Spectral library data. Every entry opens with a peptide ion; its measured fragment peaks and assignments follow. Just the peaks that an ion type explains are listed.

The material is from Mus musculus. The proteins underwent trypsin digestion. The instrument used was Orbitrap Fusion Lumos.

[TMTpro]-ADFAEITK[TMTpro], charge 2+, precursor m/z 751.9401
305.214 : 29 [whole tag]
334.139 : 3 [int. DFA]
348.256 : 14 [a(1)]
376.251 : 35 [b(1)]
451.319 : 52 [y(1)]
463.182 : 5 [int. DFAE]
491.278 : 85 [b(2)]
534.357 : 4 [y(2)-18]
552.366 : 67 [y(2)]
610.352 : 9 [a(3)]
638.346 : 36 [b(3)]
665.451 : 38 [y(3)]
681.388 : 7 [a(4)]
709.384 : 46 [b(4)]
776.483 : 5 [y(4)-18]
794.493 : 24 [y(4)]
810.430 : 12 [a(5)]
838.425 : 100 [b(5)]
865.531 : 18 [y(5)]
923.513 : 8 [a(6)]
951.508 : 49 [b(6)]
1012.599 : 28 [y(6)]
1034.544 : 6 [b(7)-18]
1052.557 : 17 [b(7)]
1127.624 : 17 [y(7)]
Confidence: confident